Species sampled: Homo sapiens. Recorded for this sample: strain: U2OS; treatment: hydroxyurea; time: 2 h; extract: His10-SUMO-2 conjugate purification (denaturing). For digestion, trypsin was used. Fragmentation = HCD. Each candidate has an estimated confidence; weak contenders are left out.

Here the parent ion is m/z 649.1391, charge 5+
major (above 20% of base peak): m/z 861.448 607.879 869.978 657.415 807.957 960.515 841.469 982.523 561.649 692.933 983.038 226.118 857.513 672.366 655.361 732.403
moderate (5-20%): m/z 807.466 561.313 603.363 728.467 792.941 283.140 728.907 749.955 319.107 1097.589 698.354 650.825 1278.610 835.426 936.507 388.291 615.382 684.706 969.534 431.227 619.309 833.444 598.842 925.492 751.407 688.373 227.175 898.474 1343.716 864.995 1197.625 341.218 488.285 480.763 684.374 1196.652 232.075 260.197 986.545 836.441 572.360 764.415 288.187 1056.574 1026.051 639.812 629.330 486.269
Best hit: AYRVLEEVC(+57.02)ASPQGPGALFVQSHLEDLKK [high]
Formula: C144H229N39O44S
Calculated mass: 3240.6601 Da
Error: -0.3 ppm
Share of listed intensity explained: 59%
Taxon: Homo sapiens
Observed mass: 3240.659 Da
Peaks accounted for: {"226.118": "int(PQ)", "232.075": "int(C(+57.02)A)", "283.140": "int(PQG)", "319.107": "int(C(+57.02)AS)", "388.291": "y3", "431.227": "b7 2+", "480.763": "b8 2+", "486.269": "y12 3+", "488.285": "int(LFVQ)", "561.313": "y15 3+", "561.649": "y15 3+ iso1", "598.842": "y10 2+", "603.363": "b5", "639.812": "b11 2+", "655.361": "y18 3+", "672.366": "y11 2+", "684.374": "y19 3+", "684.706": "y19 3+ iso1", "728.907": "y12 2+", "732.403": "b6", "764.415": "y13 2+", "792.941": "y14 2+", "841.469": "y15 2+", "861.448": "b7", "869.978": "y16 2+", "925.492": "y17-NH3 2+", "960.515": "b8", "969.534": "y8", "982.523": "y18 2+", "1026.051": "y19 2+", "1097.589": "y9", "1196.652": "y10", "1278.610": "b11", "1343.716": "y11"}